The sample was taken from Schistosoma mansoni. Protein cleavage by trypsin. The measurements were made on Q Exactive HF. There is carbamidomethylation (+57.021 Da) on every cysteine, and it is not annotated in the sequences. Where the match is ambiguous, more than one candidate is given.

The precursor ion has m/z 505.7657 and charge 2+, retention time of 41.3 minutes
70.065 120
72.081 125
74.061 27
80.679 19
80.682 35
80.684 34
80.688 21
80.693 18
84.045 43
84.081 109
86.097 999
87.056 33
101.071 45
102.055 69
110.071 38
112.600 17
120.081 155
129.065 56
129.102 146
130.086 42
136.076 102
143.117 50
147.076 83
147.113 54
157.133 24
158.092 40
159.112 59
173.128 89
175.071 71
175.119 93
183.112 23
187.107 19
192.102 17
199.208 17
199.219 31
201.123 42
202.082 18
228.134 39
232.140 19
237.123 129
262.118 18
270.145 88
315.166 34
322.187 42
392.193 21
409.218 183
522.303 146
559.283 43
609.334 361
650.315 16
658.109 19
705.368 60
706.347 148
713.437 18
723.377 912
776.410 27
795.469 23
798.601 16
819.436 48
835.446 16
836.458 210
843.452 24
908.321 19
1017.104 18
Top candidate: SSINSISFR
Conf.: very strong, 99%
Mods: none
Error: -2.4 ppm
Intensity explained: 69%
Precursor neutral mass: 1009.517 Da
Order not fixed by the main ion series: none
Peak labels: 175.119 -> y1, 322.187 -> y2, 409.218 -> y3, 522.303 -> y4, 609.334 -> y5, 723.377 -> y6, 836.458 -> y7, 175.071 -> b2, 158.092 -> y1-NH3, 392.193 -> y3-NH3, 705.368 -> y6-H2O, 706.347 -> y6-NH3, 819.436 -> y7-NH3, 270.145 -> b3-H2O, 147.076 -> a2, 173.128 -> internal-SI-CO, 183.112 -> internal-SI-H2O, 201.123 -> internal-SI, 202.082 -> internal-NS, 228.134 -> internal-IN, 315.166 -> internal-SIN, 86.097 -> imm. L/I, 87.056 -> imm. N, 120.081 -> imm. F